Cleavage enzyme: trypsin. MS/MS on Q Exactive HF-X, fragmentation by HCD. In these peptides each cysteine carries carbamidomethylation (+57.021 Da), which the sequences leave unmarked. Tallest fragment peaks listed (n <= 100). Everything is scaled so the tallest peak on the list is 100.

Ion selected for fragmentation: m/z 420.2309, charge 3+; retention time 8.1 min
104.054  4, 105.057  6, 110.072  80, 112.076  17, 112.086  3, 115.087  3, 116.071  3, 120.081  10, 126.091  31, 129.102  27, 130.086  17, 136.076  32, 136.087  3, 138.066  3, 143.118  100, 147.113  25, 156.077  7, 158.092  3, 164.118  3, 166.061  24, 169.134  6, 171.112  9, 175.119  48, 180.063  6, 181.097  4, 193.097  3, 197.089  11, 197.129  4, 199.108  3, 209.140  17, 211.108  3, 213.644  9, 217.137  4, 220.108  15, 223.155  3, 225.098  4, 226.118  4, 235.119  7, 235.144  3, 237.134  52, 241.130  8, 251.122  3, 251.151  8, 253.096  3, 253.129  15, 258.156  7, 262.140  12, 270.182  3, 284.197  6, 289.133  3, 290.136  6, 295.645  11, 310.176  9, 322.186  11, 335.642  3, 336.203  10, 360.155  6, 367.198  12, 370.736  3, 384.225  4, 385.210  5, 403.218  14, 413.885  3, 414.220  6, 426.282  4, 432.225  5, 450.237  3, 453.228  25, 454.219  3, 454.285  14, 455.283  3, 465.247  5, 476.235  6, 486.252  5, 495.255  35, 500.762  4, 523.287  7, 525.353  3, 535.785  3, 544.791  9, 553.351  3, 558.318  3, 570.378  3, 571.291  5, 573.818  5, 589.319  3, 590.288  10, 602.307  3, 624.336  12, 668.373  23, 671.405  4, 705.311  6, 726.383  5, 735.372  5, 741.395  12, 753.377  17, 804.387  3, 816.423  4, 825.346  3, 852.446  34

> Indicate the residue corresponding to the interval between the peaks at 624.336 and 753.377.
The gap comes to 129.041. The residue that fits is glutamate (E), residue mass 129.043.

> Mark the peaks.
147.113 -> y1 | 310.176 -> y2 | 367.198 -> y3 | 523.287 -> y4 | 624.336 -> y5 | 753.377 -> y6 | 852.446 -> y7 | 495.255 -> y8(2+) | 544.791 -> y9(2+) | 171.112 -> b2 | 270.182 -> b3 | 129.102 -> y1-H2O | 130.086 -> y1-NH3 | 735.372 -> y6-H2O | 486.252 -> y8-H2O(2+) | 535.785 -> y9-H2O(2+) | 143.118 -> a2 | 336.203 -> internal-VHV | 465.247 -> internal-VHVE | 110.072 -> imm. H | 136.076 -> imm. Y

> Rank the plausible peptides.
#1 GIVHVETK[Formyl]GYK: 90%

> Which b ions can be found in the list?
b2 and b3.

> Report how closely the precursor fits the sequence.
A theoretical m/z of 420.2312 puts the error at -0.7 ppm.

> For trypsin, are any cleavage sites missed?
No missed sites.

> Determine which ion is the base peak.
m/z 143.118 corresponds to a2, i.e. the first 2 residues (GI), charge 1+, minus CO.